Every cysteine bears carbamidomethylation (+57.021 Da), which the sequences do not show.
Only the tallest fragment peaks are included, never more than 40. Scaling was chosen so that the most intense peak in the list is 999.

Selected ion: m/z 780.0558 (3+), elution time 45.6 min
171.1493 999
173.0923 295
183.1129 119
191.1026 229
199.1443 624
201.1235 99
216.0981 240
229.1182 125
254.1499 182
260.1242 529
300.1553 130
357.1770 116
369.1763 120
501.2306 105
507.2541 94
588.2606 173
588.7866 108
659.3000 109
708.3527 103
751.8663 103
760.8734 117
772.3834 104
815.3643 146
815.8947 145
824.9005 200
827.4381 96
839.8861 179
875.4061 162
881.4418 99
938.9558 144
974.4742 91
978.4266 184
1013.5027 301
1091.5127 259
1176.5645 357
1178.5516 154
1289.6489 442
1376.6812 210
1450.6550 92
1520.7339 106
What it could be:
- VVSQADARGEYLSGSQLDALSAT (very high)
Elemental formula: C98H160N28O38
Calculated mass: 2337.1448 Da
Precursor mass error: +0.3 ppm
Matched intensity: 76%
Bond coverage: 12 of 22
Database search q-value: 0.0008
Source protein: C-phycocyanin beta subunit (cpcB, Q54714)
Neutral mass: 2337.146 Da
Peak labels: 171.15 a2 | 199.14 b2 | 260.12 y3-18 | 1289.65 b12 | 1176.56 b11 | 1013.50 b10 | 173.09 y2-18 | 216.10 SQ internal | 191.10 y2 | 1376.68 b13 | 824.90 b16^2 | 815.89 b16-18^2 | 938.96 b18^2 | 300.16 LDA internal | 229.12 LD internal | 183.11 LS-18 internal | 760.87 b15^2 | 357.18 QLD internal | 588.79 b11^2 | 1520.73 b15 | 751.87 b15-18^2 | 708.35 b14-18^2 | 201.12 LS internal | 881.44 b17^2 | 827.44 b8 | 507.25 b10^2 | 974.47 b19^2

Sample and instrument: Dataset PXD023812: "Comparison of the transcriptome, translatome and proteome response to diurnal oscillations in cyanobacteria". Organism(s): Synechocystis sp. PCC 6803 substr. GT-I. Recorded for this sample: strain: PCC 6803 substrain GT-I; material: cells; medium: BG-11; setting: turbidostat photobioreactor, artificial day-night light regime, 7% CO2. Digested with trypsin. Spectra were acquired by HCD fragmentation; the instrument was Q Exactive HF.